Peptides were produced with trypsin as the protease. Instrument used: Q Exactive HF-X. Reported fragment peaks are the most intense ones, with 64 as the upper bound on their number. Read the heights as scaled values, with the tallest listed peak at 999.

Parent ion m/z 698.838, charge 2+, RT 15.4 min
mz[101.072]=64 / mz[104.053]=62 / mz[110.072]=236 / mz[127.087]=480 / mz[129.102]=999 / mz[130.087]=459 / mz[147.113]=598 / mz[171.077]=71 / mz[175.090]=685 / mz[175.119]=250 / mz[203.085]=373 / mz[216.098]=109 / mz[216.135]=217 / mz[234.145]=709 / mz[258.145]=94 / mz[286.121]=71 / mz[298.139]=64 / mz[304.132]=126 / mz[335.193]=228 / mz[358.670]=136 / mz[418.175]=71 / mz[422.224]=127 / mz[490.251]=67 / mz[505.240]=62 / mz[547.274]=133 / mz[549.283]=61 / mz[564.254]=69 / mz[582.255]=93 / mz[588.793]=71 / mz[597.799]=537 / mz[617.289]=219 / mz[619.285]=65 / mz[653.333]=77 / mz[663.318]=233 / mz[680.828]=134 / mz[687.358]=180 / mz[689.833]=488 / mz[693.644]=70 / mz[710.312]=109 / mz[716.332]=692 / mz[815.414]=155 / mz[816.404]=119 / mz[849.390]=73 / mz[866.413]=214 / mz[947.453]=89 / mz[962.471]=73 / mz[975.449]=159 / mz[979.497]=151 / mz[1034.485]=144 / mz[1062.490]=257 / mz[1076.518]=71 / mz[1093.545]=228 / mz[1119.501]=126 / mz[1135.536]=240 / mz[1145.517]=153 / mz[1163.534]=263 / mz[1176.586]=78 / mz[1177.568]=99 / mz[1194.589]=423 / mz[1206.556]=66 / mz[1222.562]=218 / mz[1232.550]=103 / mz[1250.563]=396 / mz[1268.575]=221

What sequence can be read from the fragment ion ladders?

For precursor m/z 698.838 and charge 2+: neutral mass 1395.661 Da.

We read the y series from the C-terminus, starting from water plus a proton (19.018):
y1 147.113: +128.095 = K
y2 234.145: +87.032 = S
y3 335.193: +101.048 = T
y4 422.224: +87.031 = S
y5 582.255: +160.031 = C(+57.02)
y6 710.312: +128.057 = Q
y7 866.413: +156.101 = R
y8 979.497: +113.084 = L/I
y9 1093.545: +114.048 = N
y10 1194.589: +101.044 = T
Gap from the last y ion to MH+: 202.08 = a gap that could be A + M, or T + T

b series, reading in from the N-terminus, initial value a proton (1.007):
b2 203.085: +202.078 = a gap that could be A + M, or D + S, or T + T
b3 304.132: +101.047 = T
b4 418.175: +114.043 = N
b6 687.358: +269.183 = a gap that could be L/I + R
b7 815.414: +128.056 = Q
b8 975.449: +160.035 = C(+57.02)
b9 1062.490: +87.041 = S
b10 1163.534: +101.044 = T
b11 1250.563: +87.029 = S
Final b -> MH+ less water: 128.10 = K

Sequence with mass gaps: <202.078>TNLRQC(cam)STSK. L stands for leucine or isoleucine, which have the same mass.

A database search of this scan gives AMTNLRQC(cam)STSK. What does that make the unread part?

Gap 202.078 -> AM (202.078)
Calculated mass 1395.660 Da; observed 1395.661 Da.

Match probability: 99%
Fragment assignments: imm Q 101.072, imm M 104.053, y1-H2O 129.102, y1-NH3 130.087, y1 147.113, a2 175.090, b2 203.085, internal TN 216.098, y2-H2O 216.135, y2 234.145, b3-H2O 286.121, b3 304.132, y3 335.193, b4 418.175, y4 422.224, y8²⁺ 490.251, y9²⁺ 547.274, y5 582.255, y10-H2O²⁺ 588.793, y10²⁺ 597.799, y11²⁺ 663.318, b6 687.358, precursor-H2O²⁺ 689.833, y6 710.312, b7 815.414, y7-NH3 849.390, y7 866.413, a8 947.453, y8-NH3 962.471, b8 975.449, y8 979.497, a9 1034.485, b9 1062.490, y9-NH3 1076.518, y9 1093.545, a10 1135.536, b10-H2O 1145.517, b10 1163.534, y10-H2O 1176.586, y10-NH3 1177.568, y10 1194.589, a11 1222.562, b11-H2O 1232.550, b11 1250.563